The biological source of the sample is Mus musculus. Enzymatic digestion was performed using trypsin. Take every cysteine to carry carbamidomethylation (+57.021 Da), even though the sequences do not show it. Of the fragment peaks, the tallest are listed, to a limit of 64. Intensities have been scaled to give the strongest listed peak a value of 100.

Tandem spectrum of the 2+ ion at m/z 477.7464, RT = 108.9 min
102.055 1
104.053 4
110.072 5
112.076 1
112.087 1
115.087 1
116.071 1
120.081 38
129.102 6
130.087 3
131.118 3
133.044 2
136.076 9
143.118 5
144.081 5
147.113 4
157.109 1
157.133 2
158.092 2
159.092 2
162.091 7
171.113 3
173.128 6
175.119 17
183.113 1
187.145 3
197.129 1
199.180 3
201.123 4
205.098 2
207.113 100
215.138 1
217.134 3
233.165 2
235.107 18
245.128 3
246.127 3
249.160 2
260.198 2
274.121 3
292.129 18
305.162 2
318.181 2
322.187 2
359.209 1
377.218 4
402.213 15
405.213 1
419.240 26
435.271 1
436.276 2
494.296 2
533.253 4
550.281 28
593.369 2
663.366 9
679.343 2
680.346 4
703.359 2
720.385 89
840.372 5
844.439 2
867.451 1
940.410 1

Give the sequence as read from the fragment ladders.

Precursor m/z = 477.7464, charge = 2+, neutral mass = 953.478 Da.

y series, reading in from the C-terminus, initial value water plus a proton (19.018):
y1 175.119: +156.101 = R
y2 322.187: +147.068 = F
y3 419.240: +97.053 = P
y4 550.281: +131.041 = M
y5 663.366: +113.085 = L/I
y6 720.385: +57.019 = G
y7 867.451: +147.066 = F
From the last y ion up to MH+: 87.03 = S

For the b series, read from the N-terminus and start from a proton (1.007):
b2 235.107: +234.100 = a gap (could be A + Y, or F + S, or H + P, in either order)
b3 292.129: +57.022 = G
b4 405.213: +113.084 = L/I

Match: SFGLMPFR, calculated mass 953.479 Da. The masses do not tell L from I, so that choice is not read from the ladders.

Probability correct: 99%
Ions assigned: 104.05 = immonium M, 112.09 = immonium R-NH3, 120.08 = immonium F, 143.12 = internal-GL-CO, 157.11 = y1-H2O, 158.09 = y1-NH3, 171.11 = internal-GL, 175.12 = y1, 205.10 = internal-FG, 207.11 = a2, 217.13 = internal-PF-CO, 235.11 = b2, 245.13 = internal-PF, 274.12 = b3-H2O, 292.13 = b3, 305.16 = y2-NH3, 318.18 = internal-FGL, 322.19 = y2, 377.22 = a4, 402.21 = y3-NH3, 405.21 = b4, 419.24 = y3, 533.25 = y4-NH3, 550.28 = y4, 663.37 = y5, 703.36 = y6-NH3, 720.39 = y6, 867.45 = y7